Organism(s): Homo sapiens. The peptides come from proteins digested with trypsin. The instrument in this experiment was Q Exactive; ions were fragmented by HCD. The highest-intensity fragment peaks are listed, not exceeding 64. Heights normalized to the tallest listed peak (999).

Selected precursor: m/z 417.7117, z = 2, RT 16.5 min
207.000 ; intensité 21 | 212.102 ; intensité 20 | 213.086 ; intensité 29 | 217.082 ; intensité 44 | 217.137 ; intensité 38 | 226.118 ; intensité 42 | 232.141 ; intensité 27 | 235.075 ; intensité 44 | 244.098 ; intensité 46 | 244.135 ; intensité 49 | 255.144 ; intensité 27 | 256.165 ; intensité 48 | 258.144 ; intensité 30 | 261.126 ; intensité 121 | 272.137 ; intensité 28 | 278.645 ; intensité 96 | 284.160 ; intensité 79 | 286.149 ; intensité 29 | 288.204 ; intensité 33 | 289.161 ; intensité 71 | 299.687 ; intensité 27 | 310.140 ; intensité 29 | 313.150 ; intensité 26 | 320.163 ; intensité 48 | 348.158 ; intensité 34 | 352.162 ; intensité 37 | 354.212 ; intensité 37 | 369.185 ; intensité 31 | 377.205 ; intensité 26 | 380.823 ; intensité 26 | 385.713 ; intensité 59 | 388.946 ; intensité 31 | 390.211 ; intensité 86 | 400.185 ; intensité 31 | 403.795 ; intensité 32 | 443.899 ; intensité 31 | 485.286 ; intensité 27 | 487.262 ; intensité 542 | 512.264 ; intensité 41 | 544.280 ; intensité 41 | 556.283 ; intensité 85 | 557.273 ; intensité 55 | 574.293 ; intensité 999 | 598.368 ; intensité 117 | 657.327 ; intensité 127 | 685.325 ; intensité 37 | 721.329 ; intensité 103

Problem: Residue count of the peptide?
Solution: Number of residues: 8.

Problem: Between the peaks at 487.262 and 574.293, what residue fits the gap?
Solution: The residue mass of serine (S) is 87.032, which matches the gap of 87.031.

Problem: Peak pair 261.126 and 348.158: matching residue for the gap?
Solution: Peak-to-peak difference 87.032; matches serine (S), residue mass 87.032.

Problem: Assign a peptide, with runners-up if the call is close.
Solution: LM(+15.99)SPTGGR (prob. 99%)

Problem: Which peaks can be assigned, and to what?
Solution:
y2	232.141
M(+15.99)S internal	235.075
y5++	244.135
b2	261.126
y3-NH3	272.137
y6-H2O++	278.645
b3-CH4SO	284.160
y3	289.161
PTGG internal	313.150
a3	320.163
b3	348.158
y7-H2O++	352.162
precursor-CH4SO++	385.713
y4	390.211
y5	487.262
y6-H2O	556.283
y6-NH3	557.273
y6	574.293
y7-CH4SO	657.327
y7	721.329

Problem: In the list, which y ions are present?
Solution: y2, y3, y4, y5, y6 and y7.

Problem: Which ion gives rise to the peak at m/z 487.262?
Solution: What appears at m/z 487.262 is y5, namely the last 5 residues (PTGGR), charge 1+.

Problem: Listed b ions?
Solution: b2 and b3.